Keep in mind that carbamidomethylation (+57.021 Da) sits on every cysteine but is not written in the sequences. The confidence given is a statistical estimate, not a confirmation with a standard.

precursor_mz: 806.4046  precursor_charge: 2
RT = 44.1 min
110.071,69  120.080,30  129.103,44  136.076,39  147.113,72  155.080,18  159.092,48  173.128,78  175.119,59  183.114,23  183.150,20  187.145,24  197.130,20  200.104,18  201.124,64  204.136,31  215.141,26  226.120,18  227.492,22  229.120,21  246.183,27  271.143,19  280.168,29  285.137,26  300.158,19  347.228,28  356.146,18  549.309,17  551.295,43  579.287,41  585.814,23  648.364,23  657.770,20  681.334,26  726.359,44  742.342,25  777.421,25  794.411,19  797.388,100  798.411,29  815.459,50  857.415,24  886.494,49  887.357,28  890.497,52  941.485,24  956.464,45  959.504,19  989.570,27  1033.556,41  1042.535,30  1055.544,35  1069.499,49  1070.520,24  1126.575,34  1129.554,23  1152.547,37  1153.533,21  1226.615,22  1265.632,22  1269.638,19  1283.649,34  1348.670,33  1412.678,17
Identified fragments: 147.113 [y1], 204.136 [y2], 857.415 [y9], 956.464 [y10], 1055.544 [y11], 1126.575 [y12], 300.158 [b3], 129.103 [y1-H2O], 681.334 [y7-H2O], 797.388 [prec-H2O++], 159.092 [immonium W]
Shortlist:
#1 LGEWAVVTGSTDGIGK + a sodium ion in place of a proton (+21.982 Da) (site open)	uncertain, 40%
Neutral mass: 1610.795 Da

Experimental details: The sample was sourced from Bos taurus. Experimental condition: strain: Holstein; material: rumen epithelium. The sample was digested using trypsin. Spectra were recorded on Q Exactive HF using HCD fragmentation.